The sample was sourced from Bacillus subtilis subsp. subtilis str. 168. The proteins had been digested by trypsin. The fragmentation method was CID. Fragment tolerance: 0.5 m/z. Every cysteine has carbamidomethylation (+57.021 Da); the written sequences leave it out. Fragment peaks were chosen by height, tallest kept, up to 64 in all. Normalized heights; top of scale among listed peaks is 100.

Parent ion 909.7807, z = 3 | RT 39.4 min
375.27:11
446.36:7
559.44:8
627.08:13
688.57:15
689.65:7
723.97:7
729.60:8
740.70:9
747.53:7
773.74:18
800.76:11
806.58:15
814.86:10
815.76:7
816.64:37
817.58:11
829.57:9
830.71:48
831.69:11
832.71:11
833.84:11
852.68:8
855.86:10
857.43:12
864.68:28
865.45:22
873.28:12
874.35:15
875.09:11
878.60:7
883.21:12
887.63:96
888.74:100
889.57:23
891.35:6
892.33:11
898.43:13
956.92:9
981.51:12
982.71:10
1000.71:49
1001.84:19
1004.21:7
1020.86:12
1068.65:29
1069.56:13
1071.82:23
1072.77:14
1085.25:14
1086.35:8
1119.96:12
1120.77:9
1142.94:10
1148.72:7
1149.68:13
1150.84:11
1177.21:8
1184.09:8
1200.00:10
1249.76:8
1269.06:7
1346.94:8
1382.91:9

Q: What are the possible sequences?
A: MVMKKESFSPSEM[Oxidation]QAIAQELASLR - confident, 98%

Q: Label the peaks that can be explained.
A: y3 (375.27), y4 (446.36), y5 (559.44), y6 (688.57), y7 (816.64), y8 (887.63), y9 (1000.71), y10 (1071.82), y12 (1346.94), y15²⁺ (830.71), y16²⁺ (874.35), y20²⁺ (1119.96), b6 (747.53), b9 (1068.65), b11²⁺ (627.08), b15²⁺ (864.68), b17²⁺ (956.92), b18²⁺ (1020.86), b19²⁺ (1085.25), b19³⁺ (723.97), b21²⁺ (1177.21), b10-NH3 (1148.72), a7 (806.58), y6 13C (689.65), y7 13C (817.58), y9 13C (1001.84), b9 13C (1069.56), y10 13C (1072.77)

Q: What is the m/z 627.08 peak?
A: The peak at m/z 627.08 is the ion b11²⁺, which here means the first 11 residues (MVMKKESFSPS), charge 2+.